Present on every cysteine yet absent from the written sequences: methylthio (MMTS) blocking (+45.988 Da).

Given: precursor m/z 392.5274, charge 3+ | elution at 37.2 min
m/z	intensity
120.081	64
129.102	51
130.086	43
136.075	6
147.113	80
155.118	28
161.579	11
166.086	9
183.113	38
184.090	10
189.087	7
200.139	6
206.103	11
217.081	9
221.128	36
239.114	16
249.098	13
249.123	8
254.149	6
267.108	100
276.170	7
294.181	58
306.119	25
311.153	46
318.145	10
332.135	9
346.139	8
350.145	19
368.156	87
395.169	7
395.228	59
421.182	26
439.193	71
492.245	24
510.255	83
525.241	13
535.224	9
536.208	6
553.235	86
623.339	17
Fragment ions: y1 +K = 147.11, y2 +F = 294.18, y3 +T = 395.23, y4 +D = 510.26, y5 +I = 623.34, b2 +HE = 267.11, b3 +T = 368.16, b4 +A = 439.19, b5 +N = 553.24, y1-H2O = 129.10, y1-NH3 = 130.09, y2-H2O = 276.17, y4-H2O = 492.25, b2-H2O = 249.10, b3-H2O = 350.15, b4-H2O = 421.18, b5-H2O = 535.22, b5-NH3 = 536.21, a2 = 239.11, a5 = 525.24, int DT-CO = 189.09, int DT = 217.08, int TF-CO = 221.13, int TF = 249.12, imm F = 120.08
Candidates:
1. HETANIDTFK - 99%
Elemental formula: C51H78N14O18 | Calculated mass: 1174.5619 Da | Mass error: -1.3 ppm | Observed mass: 1174.560 Da

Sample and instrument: The sample material stems from Marchantia polymorpha. The sample was digested using trypsin. Fragment spectra were generated by HCD and measured on Orbitrap Exploris 480.